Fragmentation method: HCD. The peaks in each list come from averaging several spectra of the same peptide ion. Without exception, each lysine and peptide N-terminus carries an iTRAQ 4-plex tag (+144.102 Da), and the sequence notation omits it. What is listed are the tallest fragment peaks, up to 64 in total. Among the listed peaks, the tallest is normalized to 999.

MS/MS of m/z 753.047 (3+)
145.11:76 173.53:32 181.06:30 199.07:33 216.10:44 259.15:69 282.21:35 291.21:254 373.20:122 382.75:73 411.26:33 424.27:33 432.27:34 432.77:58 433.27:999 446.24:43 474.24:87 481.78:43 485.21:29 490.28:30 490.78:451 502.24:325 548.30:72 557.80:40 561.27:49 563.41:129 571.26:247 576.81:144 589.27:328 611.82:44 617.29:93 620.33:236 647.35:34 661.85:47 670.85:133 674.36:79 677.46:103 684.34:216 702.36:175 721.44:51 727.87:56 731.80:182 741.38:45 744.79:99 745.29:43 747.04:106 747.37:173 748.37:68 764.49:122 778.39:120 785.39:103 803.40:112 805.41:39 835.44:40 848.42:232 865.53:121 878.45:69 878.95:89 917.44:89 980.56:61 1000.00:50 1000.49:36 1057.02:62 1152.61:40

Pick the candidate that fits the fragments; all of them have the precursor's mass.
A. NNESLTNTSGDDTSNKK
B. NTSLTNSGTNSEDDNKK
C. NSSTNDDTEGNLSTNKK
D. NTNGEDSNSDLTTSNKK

A, NNESLTNTSGDDTSNKK.

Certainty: very high, 99%
Peak labels:
ion	m/z
whole tag	145.11
int. TN	216.10
b1	259.15
y2++	282.21
y1	291.21
b2	373.20
y4++	382.75
y5-H2O++	424.27
y5++	433.27
a3	474.24
y6-H2O++	481.78
b3-NH3	485.21
y6++	490.78
b3	502.24
y7++	548.30
a4	561.27
y2	563.41
b4-H2O	571.26
y8++	576.81
b4	589.27
y9++	620.33
y10-H2O++	661.85
y10++	670.85
a5	674.36
y3	677.46
b5-H2O	684.34
b5	702.36
y11++	727.87
p-H2O+++	747.04
p-NH3+++	747.37
y4	764.49
y12++	778.39
b6-H2O	785.39
b6	803.40
y5	865.53
y14++	878.45
y14++ 13C	878.95
b7	917.44
y6	980.56
y16++	1000.00
b8-H2O	1000.49
y8	1152.61